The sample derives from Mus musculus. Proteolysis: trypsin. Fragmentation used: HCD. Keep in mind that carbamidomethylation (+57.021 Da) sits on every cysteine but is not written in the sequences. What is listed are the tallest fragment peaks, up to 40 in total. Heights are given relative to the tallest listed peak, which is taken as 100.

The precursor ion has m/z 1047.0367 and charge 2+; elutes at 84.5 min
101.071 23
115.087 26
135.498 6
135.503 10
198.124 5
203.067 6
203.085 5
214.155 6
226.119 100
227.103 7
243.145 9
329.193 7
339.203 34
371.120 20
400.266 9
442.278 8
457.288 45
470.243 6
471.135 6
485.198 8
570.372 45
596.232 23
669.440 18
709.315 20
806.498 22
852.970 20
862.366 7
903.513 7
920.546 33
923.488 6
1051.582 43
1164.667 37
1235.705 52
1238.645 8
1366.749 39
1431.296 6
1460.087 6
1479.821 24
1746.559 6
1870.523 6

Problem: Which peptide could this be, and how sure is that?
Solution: EGDSPQLMAIMNHVLGPRK, 99%

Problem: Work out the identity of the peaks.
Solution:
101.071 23 imm. Q
115.087 26 ?
135.498 6 ?
135.503 10 ?
198.124 5 internal PQ-CO
203.067 6 internal DS
203.085 5 internal MA
214.155 6 ?
226.119 100 internal PQ
227.103 7 ?
243.145 9 ?
329.193 7 ?
339.203 34 internal PQL
371.120 20 b4-H2O
400.266 9 y3
442.278 8 ?
457.288 45 y4
470.243 6 internal PQLM
471.135 6 ?
485.198 8 ?
570.372 45 y5
596.232 23 b6-H2O
669.440 18 y6
709.315 20 b7-H2O
806.498 22 y7
852.970 20 y15^2
862.366 7 ?
903.513 7 y8-NH3
920.546 33 y8
923.488 6 ?
1051.582 43 y9
1164.667 37 y10
1235.705 52 y11
1238.645 8 ?
1366.749 39 y12
1431.296 6 ?
1460.087 6 ?
1479.821 24 y13
1746.559 6 ?
1870.523 6 ?

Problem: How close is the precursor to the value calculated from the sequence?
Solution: With a calculated m/z of 1047.0352, the error comes to +1.5 ppm.

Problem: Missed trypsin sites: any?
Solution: Cleavage did not occur after R18; the total is 1.